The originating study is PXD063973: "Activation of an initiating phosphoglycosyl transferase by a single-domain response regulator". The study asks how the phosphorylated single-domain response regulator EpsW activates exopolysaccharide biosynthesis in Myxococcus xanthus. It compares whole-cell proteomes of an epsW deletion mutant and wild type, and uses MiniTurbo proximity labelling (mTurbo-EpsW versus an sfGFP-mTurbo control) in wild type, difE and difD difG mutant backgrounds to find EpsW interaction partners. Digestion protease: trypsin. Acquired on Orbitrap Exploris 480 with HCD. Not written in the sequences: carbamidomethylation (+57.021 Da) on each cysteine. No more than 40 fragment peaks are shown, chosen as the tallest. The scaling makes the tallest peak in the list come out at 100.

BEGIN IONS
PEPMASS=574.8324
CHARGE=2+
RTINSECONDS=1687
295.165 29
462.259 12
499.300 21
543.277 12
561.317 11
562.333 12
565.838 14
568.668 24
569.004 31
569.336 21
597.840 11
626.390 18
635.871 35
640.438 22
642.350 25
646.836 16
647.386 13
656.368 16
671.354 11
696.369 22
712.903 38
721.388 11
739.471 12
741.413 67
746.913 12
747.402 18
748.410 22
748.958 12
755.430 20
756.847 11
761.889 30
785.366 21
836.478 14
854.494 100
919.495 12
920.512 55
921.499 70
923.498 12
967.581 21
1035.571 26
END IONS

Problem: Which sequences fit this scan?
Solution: IDEGKVVLLY (99%)

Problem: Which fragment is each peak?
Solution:
y2 +LY: 295.165
y9: 1035.571
b5: 543.277
b6 +V: 642.350
b7 +V: 741.413
b8 +L: 854.494
b9 +L: 967.581

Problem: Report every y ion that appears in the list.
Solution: y2 and y9.

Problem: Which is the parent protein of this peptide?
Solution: exoribonuclease II (MXAN_0024, Q1DGB6), residues 123 to 132.

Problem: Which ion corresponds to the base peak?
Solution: The peak at m/z 854.494 is assigned to b8, which represents the first 8 residues (IDEGKVVL), charge 1+.